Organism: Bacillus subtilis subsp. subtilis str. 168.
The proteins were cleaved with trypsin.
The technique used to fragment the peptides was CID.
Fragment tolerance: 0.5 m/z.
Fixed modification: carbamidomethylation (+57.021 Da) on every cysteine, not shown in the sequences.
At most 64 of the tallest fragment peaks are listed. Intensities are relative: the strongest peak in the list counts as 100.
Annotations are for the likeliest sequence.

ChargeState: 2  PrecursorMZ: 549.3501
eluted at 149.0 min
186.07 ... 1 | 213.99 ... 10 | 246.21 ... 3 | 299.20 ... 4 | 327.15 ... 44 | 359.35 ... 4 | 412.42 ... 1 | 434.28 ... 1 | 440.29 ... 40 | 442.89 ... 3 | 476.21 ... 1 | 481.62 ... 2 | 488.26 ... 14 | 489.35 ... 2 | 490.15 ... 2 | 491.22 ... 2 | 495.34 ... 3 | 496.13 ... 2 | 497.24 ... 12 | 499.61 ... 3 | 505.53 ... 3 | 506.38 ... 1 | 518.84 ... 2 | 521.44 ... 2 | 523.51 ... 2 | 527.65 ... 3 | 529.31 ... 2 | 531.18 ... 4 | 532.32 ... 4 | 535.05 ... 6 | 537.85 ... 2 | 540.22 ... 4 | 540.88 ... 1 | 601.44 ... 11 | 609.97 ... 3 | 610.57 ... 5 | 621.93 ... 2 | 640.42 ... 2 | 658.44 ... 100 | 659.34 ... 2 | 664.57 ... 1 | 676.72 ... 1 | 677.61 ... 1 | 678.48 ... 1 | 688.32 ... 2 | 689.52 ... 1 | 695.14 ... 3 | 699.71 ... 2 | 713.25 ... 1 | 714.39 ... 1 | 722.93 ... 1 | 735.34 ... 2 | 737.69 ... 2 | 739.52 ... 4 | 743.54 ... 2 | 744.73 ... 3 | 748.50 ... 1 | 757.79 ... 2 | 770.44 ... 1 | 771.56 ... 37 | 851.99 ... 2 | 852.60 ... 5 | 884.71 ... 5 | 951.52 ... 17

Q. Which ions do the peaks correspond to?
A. {"y2 +VK": 246.21, "y3 +L": 359.35, "y4 +E": 488.26, "y5 +I": 601.44, "y6 +G": 658.44, "y7 +I": 771.56, "y8 +L": 884.71, "y8++": 442.89, "y9++ +L": 499.61, "b2 +(carb)-GL": 213.99, "b3 +L": 327.15, "b4 +I": 440.29, "b5 +G": 497.24, "b6 +I": 610.57, "b7 +E": 739.52, "b8 +L": 852.60, "b9 +V": 951.52, "y6-H2O": 640.42, "a3": 299.20, "y4 M+1": 489.35, "y6 M+1": 659.34}

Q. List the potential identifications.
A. (carb)-GLLIGIELVK
Reliability: probable

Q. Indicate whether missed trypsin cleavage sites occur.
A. Missed sites: 0.

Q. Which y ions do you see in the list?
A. y2, y3, y4, y5, y6, y7, y8 and y9.